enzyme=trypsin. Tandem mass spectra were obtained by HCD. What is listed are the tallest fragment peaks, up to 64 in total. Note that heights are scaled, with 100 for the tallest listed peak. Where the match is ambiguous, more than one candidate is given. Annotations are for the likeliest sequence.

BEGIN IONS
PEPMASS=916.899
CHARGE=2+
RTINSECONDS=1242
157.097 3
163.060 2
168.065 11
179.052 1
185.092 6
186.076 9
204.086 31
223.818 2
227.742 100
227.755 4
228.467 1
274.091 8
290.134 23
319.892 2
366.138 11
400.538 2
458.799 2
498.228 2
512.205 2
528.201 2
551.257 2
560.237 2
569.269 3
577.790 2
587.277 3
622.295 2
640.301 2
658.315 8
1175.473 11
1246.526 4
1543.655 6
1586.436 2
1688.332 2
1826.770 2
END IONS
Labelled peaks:
290.134	y3
498.228	b7-H2O
528.201	PDNSN internal
569.269	b8-H2O
587.277	b8
640.301	b9-H2O
658.315	b9
1175.473	y12
1246.526	y13
1543.655	b18
What it could be:
  GASASAAAAPDNSNAASEPSS (confidence 0.60)
Measured neutral mass: 1831.783 Da